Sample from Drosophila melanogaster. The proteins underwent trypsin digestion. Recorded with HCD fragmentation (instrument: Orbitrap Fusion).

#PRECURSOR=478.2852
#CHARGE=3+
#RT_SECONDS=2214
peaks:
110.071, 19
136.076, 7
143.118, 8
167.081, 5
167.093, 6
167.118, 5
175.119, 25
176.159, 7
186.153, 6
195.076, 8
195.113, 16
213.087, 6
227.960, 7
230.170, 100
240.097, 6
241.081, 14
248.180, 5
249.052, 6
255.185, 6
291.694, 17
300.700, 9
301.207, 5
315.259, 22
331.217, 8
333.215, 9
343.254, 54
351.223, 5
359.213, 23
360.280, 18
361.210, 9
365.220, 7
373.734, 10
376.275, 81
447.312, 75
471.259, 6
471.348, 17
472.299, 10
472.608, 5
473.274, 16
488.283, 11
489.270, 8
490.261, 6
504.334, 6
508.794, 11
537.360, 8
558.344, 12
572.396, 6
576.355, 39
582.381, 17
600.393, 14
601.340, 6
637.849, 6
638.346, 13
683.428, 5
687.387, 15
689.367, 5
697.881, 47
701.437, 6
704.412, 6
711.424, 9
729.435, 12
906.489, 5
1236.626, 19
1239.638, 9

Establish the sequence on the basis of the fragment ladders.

The uncharged mass of the precursor at m/z 478.2852 (3+) is 1431.834 Da.

y series, read from the C-terminus, starting from water plus a proton (19.018):
y1 376.275: +357.257 = K(+229.16)
y2 447.312: +71.037 = A
y3 576.355: +129.043 = E
y4 704.412: +128.057 = Q
MH+ minus the last y ion: 728.43 = a gap, left open

b ladder from the N-terminus, baseline proton = 1.007:
b2 471.348: +470.341 = a gap (could be K(+229.16) + L/I, in either order)
b3 600.393: +129.045 = E
b4 729.435: +129.042 = E

Putting the steps together: [gap 470.341]EEQEAK[TMT6plex]. This is not a full sequence.

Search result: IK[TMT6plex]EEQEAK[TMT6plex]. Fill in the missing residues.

IK[TMT6plex] weighs 470.342, for the gap of 470.341.
Whole peptide: calculated 1431.834 Da, measured 1431.834.

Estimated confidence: 0.99
Fragment ions:
m/z 376.275: y1
m/z 447.312: y2
m/z 576.355: y3
m/z 704.412: y4
m/z 471.348: b2
m/z 600.393: b3
m/z 300.700: b3++
m/z 729.435: b4
m/z 365.220: b4++
m/z 558.344: y3-H2O
m/z 687.387: y4-NH3
m/z 582.381: b3-H2O
m/z 291.694: b3-H2O++
m/z 711.424: b4-H2O
m/z 572.396: a3
m/z 701.437: a4
m/z 472.608: precursor-NH3+++
m/z 230.170: intact tag